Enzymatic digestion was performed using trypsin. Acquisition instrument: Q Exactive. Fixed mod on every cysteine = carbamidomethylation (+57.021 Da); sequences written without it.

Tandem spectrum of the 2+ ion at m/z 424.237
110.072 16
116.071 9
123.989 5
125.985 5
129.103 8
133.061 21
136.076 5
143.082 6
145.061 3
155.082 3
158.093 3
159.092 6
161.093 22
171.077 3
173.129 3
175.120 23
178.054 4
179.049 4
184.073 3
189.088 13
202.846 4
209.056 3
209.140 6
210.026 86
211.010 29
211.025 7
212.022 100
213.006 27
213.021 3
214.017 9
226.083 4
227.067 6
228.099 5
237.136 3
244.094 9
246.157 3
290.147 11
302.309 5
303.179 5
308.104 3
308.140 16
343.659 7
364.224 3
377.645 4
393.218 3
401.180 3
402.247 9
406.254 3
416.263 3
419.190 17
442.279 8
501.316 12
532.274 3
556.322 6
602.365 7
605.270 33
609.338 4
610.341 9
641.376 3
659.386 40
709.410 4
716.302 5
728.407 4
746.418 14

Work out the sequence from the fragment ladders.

The precursor at m/z 424.237, charge 2+, has a neutral mass of 846.459 Da.

Series: y; read from: C-terminus; start: water plus a proton (19.018):
y1 175.120: +156.102 = R
y3 402.247: +227.127 = a mass that would fit A + R, or L/I + N, or Q + V
y4 501.316: +99.069 = V
y5 602.365: +101.049 = T
y6 659.386: +57.021 = G
y7 746.418: +87.032 = S
Final y -> MH+: 101.05 = T

The steps fix TSGTV[gap 227.127]R, where a mass stands for residues that they leave open.

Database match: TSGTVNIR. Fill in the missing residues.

Gap 227.127 -> NI (227.127)
Peptide mass: 846.456 Da (calculated).

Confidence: confident
Peaks accounted for: 175.120: y1 +R | 402.247: y3 +NI | 501.316: y4 +V | 602.365: y5 +T | 659.386: y6 +G | 746.418: y7 +S | 189.088: b2 +TS | 158.093: y1-NH3 | 641.376: y6-H2O | 728.407: y7-H2O | 171.077: b2-H2O | 228.099: b3-H2O | 161.093: a2